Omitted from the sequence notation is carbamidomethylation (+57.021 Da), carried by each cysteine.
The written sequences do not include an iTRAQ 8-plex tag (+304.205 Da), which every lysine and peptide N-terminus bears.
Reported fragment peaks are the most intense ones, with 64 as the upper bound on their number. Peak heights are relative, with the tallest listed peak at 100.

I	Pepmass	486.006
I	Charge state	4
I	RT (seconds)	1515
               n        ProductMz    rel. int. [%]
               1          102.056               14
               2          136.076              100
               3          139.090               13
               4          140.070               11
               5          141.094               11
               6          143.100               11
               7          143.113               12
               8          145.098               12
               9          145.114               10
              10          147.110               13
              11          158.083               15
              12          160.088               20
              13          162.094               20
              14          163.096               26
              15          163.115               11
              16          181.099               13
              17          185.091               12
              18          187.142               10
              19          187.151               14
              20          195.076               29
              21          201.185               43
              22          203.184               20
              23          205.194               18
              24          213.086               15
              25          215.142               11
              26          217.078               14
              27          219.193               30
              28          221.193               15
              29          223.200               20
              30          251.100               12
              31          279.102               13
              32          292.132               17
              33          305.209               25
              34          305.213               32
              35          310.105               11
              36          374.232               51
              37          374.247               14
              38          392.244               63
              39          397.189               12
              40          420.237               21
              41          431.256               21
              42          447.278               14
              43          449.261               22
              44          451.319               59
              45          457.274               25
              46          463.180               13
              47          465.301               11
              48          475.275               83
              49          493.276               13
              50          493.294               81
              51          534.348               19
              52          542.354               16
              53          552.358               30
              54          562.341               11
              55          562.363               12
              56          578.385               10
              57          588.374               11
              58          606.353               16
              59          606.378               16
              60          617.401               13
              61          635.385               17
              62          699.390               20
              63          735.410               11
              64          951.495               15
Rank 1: STLETDYQM(+15.99)TK, probability 0.99
Modifications: oxidation on M9
Elemental formula: C69[13C]14H137N19[15N]2O29S
Intensity explained: 41%
Cleavages seen: 8 of 10
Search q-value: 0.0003
Measured neutral mass: 1939.995 Da
Peak labels: 102.056 (imm(E)), 136.076 (imm(Y)), 305.213 (tag ion), 392.244 (b1), 451.319 (y1), 465.301 (a2), 475.275 (b2-H2O), 493.294 (b2), 534.348 (y2-H2O), 552.358 (y2), 578.385 (a3), 588.374 (b3-H2O), 606.378 (b3), 699.390 (y3), 735.410 (b4), 951.495 (b6)

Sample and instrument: Material from Felis catus was analysed. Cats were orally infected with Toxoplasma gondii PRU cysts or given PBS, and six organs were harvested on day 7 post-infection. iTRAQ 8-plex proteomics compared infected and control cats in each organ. Experimental condition: time: 7 days post-infection. Digestion was done with trypsin. The instrument used was TripleTOF 5600.